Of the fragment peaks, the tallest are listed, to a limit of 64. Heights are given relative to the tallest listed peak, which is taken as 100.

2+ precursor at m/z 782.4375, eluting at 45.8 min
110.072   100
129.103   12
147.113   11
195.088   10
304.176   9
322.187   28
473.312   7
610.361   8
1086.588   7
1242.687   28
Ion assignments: 110.072 (immonium H); 129.103 (y1-H2O); 147.113 (y1); 195.088 (int HG); 304.176 (b3-H2O); 322.187 (b3); 473.312 (y5); 610.361 (y6); 1086.588 (y10); 1242.687 (y12)
Best match: ALHGVDYVVHAAALK
Estimated confidence: 90%
Modified residues: none; Theoretical neutral mass: 1562.8569 Da; Mass error: +2.3 ppm; Bond coverage: 5 of 14; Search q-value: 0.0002; Order not fixed by the main ion series: A1-H3, G4-V5, D6-V9, A11-L14

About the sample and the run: Organism of origin: Microbacterium sp. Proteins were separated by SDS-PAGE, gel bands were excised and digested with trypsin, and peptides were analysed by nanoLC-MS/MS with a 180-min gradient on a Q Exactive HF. Experimental condition: strain: HG3. Digestion protease: trypsin. The mass spectrometer used for acquisition was Q Exactive HF.